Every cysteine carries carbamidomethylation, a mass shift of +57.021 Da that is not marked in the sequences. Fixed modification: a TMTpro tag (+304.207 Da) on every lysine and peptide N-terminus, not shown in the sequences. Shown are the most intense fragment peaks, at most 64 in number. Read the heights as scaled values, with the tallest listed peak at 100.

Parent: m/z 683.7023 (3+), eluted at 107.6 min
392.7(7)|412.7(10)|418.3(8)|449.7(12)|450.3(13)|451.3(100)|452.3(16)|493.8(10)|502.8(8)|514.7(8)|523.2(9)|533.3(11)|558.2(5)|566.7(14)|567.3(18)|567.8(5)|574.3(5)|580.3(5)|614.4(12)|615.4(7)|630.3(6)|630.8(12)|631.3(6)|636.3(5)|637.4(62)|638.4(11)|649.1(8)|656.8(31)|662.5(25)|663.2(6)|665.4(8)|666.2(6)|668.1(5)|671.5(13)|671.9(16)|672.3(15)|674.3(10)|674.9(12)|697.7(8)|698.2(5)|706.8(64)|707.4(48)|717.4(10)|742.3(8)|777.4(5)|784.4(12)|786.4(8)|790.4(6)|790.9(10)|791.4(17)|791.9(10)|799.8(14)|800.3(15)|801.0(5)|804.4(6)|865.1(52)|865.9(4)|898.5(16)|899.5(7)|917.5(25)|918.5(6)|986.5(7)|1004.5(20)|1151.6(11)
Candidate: IDPSSLSFNM[Oxidation]WK, 99%
Theoretical neutral mass: 2048.0898 Da; Backbone bonds with an ion: 11 of 11; From protein: Scavenger receptor class B member 1 (SCARB1, Q8WTV0); Residues: 46-57; Order not fixed by the main ion series: none
Ion assignments:
451.3 y1
637.4 y2
784.4 y3
392.7 y3^2
898.5 y4
449.7 y4^2
566.7 y6^2
418.3 b1
533.3 b2
630.3 b3
717.4 b4
804.4 b5
917.5 b6
1004.5 b7
502.8 b7^2
1151.6 b8
706.8 b10^2
800.3 b11^2
614.4 y7-H2O^2
786.4 b5-H2O
986.5 b7-H2O
493.8 b7-H2O^2
790.9 b11-H2O^2
452.3 y1+i
638.4 y2+i
918.5 b6+i

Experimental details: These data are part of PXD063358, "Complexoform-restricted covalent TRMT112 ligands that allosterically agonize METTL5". The sample was sourced from Homo sapiens. Conditions of this sample: strain: Ramos; material: cells; extract: streptavidin enrichment of probe-labelled proteins (protein-directed ABPP); method: TMT multiplex, MS3, Orbitrap; multiplexed conditions: DMSO or competitors FWG-1A, FWG-1B, FWG-2A, FWG-2B (50 µM, 3 h) followed by alkyne probes FWG-3A, FWG-3B, FWG-4A, FWG-4B (10 µM, 1 h); fraction: 10. Cleavage enzyme: trypsin. Fragmentation: CID. Fragment tolerance: 0.5 m/z.